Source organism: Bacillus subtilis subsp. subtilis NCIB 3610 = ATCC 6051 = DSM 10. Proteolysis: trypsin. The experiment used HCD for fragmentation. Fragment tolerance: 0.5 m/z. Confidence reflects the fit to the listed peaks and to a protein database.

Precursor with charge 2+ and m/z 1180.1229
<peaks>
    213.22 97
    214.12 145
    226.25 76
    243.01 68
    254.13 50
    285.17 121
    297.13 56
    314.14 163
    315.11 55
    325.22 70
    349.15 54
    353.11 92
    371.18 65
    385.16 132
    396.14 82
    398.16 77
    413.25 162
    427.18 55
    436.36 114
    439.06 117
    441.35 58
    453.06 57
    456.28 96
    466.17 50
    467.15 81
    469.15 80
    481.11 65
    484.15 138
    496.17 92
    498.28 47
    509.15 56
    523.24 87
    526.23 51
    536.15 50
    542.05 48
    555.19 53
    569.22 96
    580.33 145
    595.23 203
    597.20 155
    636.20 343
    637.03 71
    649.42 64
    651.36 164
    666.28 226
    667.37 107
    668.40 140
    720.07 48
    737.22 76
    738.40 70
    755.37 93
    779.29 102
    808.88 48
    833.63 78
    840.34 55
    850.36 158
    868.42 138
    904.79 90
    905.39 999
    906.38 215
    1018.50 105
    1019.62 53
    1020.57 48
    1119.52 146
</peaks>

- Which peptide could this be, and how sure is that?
  AQNVALASLPQFTIPGDISSSSR - 0.99

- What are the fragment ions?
  y3 at 349.15, y4 at 436.36, y5 at 523.24, y6 at 636.20, y9 at 905.39, y10 at 1018.50, y11 at 1119.52, b3 at 314.14, b4 at 413.25, b5 at 484.15, b6 at 597.20, b7 at 668.40, b8 at 755.37, b9 at 868.42, b3-NH3 at 297.13, b4-NH3 at 396.14, b5-H2O at 466.17, b5-NH3 at 467.15, b6-NH3 at 580.33, b7-NH3 at 651.36, b9-H2O at 850.36, a4 at 385.16, a5 at 456.28, a6 at 569.22, a9 at 840.34, y6 iso1 at 637.03, y9 iso1 at 906.38, y10 iso1 at 1019.62

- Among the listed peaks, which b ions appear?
  b3, b4, b5, b6, b7, b8 and b9.

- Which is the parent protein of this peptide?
  o-succinylbenzoate synthase (menC, O34514), residues 300 to 322.

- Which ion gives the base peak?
  The peak at m/z 905.39 comes from y9, that is, the last 9 residues (PGDISSSSR), charge 1+.

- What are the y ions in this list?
  y3, y4, y5, y6, y9, y10 and y11.